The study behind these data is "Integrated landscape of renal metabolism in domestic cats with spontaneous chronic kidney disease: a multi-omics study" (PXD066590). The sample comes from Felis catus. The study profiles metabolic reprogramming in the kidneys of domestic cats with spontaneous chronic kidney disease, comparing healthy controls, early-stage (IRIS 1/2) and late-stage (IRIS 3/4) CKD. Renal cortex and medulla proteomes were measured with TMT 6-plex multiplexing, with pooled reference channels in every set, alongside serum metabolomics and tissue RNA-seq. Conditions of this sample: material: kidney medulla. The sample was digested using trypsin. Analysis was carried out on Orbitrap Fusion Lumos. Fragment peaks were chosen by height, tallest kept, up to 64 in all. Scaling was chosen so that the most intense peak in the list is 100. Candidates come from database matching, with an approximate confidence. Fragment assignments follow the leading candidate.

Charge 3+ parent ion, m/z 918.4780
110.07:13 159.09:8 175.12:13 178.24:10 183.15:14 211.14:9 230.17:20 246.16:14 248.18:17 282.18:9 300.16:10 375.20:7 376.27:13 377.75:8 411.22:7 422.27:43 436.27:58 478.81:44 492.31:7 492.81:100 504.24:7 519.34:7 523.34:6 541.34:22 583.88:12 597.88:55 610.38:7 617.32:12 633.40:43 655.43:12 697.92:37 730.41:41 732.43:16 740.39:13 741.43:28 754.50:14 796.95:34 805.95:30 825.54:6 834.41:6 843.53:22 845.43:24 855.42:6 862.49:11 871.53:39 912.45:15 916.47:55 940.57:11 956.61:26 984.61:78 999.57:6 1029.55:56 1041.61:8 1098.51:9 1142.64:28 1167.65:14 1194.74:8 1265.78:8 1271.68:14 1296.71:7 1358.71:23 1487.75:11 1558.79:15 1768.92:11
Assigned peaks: 376.27 -> y1; 523.34 -> y2; 740.39 -> y4; 855.42 -> y5; 912.45 -> y6; 1098.51 -> y8; 655.43 -> b4; 754.50 -> b5; 825.54 -> b6; 940.57 -> b7; 1041.61 -> b8; 1296.71 -> b10-H2O; 159.09 -> W immonium; 230.17 -> cleaved tag
Best hit: (tmt)-AQILVADTWSVLEGEGDGC(cam)FK(tmt)
Match confidence: fairly confident
Formula: C117[13C]8H195N27[15N]2O38S; Species: Felis catus; Order taken from the database: A1-L4, W9-E13, G14-E15, G18-C19